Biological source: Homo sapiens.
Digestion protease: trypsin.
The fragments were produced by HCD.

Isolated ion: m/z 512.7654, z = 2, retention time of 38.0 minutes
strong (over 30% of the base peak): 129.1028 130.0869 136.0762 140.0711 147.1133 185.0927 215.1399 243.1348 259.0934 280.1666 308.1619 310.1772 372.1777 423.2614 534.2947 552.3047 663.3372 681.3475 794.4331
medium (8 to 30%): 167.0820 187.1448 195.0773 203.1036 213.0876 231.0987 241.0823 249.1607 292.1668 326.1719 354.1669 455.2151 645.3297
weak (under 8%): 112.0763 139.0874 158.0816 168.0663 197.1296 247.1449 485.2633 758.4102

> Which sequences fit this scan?
ETLQ(deam)ELYK
Probability: 99%
Competing matches: n/a

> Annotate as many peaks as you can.
129.1028 is y1-H2O; 130.0869 is y1-NH3; 136.0762 is Imm-Y; 147.1133 is y1; 187.1448 is internal TL-CO; 197.1296 is internal TL-H2O; 203.1036 is a2; 213.0876 is b2-H2O; 215.1399 is internal TL; 231.0987 is b2; 241.0823 is internal Q(deam)E-H2O; 243.1348 is internal LQ(deam); 259.0934 is internal Q(deam)E; 292.1668 is y2-H2O; 310.1772 is y2; 326.1719 is b3-H2O; 354.1669 is internal LQ(deam)E-H2O; 372.1777 is internal LQ(deam)E; 423.2614 is y3; 455.2151 is b4-H2O; 485.2633 is internal LQ(deam)EL; 534.2947 is y4-H2O; 552.3047 is y4; 663.3372 is y5-H2O; 681.3475 is y5; 794.4331 is y6

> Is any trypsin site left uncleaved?
There are none.

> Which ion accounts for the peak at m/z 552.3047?
Identity of m/z 552.3047: y4 - the last 4 residues (ELYK), charge 1+.